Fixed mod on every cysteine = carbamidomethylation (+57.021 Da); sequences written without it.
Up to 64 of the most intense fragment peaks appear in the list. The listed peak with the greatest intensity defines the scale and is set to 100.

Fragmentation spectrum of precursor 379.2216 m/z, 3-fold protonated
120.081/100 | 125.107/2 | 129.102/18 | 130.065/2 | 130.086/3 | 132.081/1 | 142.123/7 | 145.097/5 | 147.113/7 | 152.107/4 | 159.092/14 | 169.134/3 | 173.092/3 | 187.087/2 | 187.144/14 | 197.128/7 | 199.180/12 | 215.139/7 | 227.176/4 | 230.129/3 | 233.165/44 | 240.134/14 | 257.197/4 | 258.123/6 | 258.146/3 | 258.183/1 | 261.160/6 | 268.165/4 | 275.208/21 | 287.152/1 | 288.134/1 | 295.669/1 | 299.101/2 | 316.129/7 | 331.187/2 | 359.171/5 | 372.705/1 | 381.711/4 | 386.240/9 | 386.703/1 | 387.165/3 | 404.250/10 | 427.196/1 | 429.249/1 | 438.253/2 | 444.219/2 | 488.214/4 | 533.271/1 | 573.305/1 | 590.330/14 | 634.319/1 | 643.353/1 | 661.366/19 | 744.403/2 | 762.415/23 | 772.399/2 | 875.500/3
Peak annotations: 147.113: y1 | 275.208: y2 | 404.250: y3 | 590.330: y4 | 295.669: y4(2+) | 661.366: y5 | 331.187: y5(2+) | 762.415: y6 | 381.711: y6(2+) | 875.500: y7 | 438.253: y7(2+) | 261.160: b2 | 129.102: y1-H2O | 130.086: y1-NH3 | 257.197: y2-H2O | 258.183: y2-NH3 | 386.240: y3-H2O | 573.305: y4-NH3 | 287.152: y4-NH3(2+) | 643.353: y5-H2O | 744.403: y6-H2O | 372.705: y6-H2O(2+) | 429.249: y7-H2O(2+) | 233.165: a2 | 145.097: int TA-CO | 173.092: int TA | 187.144: int LT-CO | 197.128: int LT-H2O | 199.180: int IL-CO | 215.139: int LT | 227.176: int IL | 230.129: int AW-CO | 240.134: int EK-H2O | 258.123: int AW | 258.146: int EK | 288.134: int WE-CO | 316.129: int WE | 359.171: int TAW | 387.165: int AWE | 488.214: int TAWE | 120.081: immonium F | 159.092: immonium W
Likeliest peptide: FILTAWEKK
Certainty: 99%
Elemental formula: C56H86N12O13; Neutral mass: 1134.643 Da; Residues whose order the peaks leave open: F1-I2

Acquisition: Recorded for this sample: run type: standard. Fragmentation used: HCD. Source: synthetic peptides.